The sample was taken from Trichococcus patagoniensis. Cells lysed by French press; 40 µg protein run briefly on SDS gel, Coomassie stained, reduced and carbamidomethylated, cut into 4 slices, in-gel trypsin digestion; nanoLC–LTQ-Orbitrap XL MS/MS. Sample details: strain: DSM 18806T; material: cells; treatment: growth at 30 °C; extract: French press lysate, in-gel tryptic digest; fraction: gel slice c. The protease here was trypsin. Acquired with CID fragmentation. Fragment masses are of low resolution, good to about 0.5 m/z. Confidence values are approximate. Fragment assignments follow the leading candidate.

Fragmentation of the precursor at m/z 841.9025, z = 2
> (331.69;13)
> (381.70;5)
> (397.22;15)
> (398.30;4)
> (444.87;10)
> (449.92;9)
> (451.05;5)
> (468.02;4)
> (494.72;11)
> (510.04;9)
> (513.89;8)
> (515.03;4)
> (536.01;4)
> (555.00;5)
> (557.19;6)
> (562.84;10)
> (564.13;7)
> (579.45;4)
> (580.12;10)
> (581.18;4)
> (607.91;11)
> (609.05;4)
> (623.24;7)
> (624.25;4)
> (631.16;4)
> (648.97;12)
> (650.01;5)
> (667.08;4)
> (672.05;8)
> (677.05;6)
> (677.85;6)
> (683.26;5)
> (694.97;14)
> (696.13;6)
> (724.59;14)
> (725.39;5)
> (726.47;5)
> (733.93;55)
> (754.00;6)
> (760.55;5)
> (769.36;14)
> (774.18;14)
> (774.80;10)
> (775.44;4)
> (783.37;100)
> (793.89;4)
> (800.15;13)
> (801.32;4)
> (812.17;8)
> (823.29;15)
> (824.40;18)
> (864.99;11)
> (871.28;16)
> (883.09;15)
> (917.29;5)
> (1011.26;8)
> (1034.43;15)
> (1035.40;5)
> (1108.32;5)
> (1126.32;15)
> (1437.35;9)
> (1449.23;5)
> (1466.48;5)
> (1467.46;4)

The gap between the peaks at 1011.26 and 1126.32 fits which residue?
For a gap of 115.06, the match is aspartate (D), with residue mass 115.03.

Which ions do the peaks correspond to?
444.87 b4
557.19 y5
631.16 b6-H2O
648.97 b6
650.01 b6 M+1
672.05 y6
733.93 b13 2+
783.37 b14 2+
800.15 y7
801.32 y7 M+1
812.17 b7
864.99 b8-H2O
871.28 y8
883.09 b8
1011.26 b9
1034.43 y9
1035.40 y9 M+1
1108.32 b10-H2O
1126.32 b10
1466.48 b13
1467.46 b13 M+1

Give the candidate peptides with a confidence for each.
ELDSGFYAKDPNEVV - 99%

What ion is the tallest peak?
The signal at m/z 783.37 corresponds to b14 2+, namely the first 14 residues (ELDSGFYAKDPNEV), charge 2+.

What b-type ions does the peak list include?
b4, b6, b7, b8, b9, b10, b13 and b14.